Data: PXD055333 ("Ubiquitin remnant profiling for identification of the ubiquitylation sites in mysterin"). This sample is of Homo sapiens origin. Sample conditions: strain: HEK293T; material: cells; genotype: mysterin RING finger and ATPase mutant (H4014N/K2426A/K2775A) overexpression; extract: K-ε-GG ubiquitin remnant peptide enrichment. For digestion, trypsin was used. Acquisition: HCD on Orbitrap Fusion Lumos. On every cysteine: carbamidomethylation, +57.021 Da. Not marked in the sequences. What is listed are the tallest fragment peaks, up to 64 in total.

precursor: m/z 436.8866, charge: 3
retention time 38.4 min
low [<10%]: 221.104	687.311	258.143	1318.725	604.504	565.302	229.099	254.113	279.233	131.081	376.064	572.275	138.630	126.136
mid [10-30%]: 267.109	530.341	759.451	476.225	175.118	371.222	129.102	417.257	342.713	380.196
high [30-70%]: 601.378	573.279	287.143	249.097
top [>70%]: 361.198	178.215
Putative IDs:
* EHIK(gg)NPDWR: very high, 99%
Modified residues: a diglycine remnant of ubiquitin on K4; Molecular formula: C57H85N19O17; Theoretical neutral mass: 1307.6371 Da; Intensity explained: 45%; Bonds covered: 6 of 8; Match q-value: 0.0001; Protein: Importin subunit beta-1 (KPNB1, Q14974); Organism: Homo sapiens; Neutral mass: 1307.638 Da; Order taken from the database: E1-H2, K4-N5
Identified fragments: {"175.118": "y1", "361.198": "y2", "476.225": "y3", "573.279": "y4", "287.143": "y4++", "267.109": "b2", "380.196": "b3", "249.097": "b2-H2O"}